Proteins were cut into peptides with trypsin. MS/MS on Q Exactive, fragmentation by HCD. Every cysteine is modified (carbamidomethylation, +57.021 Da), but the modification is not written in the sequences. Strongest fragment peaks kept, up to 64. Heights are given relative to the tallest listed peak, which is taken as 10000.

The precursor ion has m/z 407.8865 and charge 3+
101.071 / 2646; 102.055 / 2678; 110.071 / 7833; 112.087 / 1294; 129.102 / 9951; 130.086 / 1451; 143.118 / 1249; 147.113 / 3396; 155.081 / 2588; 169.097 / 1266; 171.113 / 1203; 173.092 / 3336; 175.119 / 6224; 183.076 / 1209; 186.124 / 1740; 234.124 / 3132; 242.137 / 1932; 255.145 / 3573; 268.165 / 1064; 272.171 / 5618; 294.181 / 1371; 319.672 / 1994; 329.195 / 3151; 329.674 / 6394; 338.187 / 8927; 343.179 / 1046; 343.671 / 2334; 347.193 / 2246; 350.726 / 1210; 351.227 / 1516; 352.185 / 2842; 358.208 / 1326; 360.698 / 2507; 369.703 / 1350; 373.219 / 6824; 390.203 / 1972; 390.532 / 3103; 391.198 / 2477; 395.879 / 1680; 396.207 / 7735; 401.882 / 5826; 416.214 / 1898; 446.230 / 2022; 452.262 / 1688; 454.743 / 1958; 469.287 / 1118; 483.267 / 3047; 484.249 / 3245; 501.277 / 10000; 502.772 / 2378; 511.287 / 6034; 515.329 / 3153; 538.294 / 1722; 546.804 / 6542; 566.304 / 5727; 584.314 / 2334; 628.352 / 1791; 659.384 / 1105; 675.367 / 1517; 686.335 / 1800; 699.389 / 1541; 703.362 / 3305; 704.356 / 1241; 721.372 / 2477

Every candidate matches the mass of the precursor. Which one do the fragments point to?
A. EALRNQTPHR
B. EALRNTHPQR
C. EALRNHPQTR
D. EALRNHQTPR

Candidate D.

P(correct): 0.99
Fragment assignments: 101.07: immonium Q, 102.06: a1, 110.07: immonium H, 112.09: immonium R-NH3, 173.09: a2, 175.12: y1, 183.08: b2-H2O, 242.14: y4-H2O++, 255.15: y2-NH3, 272.17: y2, 319.67: y5++, 352.19: b6-H2O++, 373.22: y3, 401.88: prec-H2O+++, 416.21: b7-H2O++, 446.23: y7-NH3++, 452.26: b4-H2O, 454.74: y7++, 483.27: y4-H2O, 484.25: y4-NH3, 501.28: y4, 502.77: y8-NH3++, 511.29: y8++, 538.29: y9-NH3++, 546.80: y9++, 566.30: b5-H2O, 584.31: b5, 703.36: b6-H2O, 721.37: b6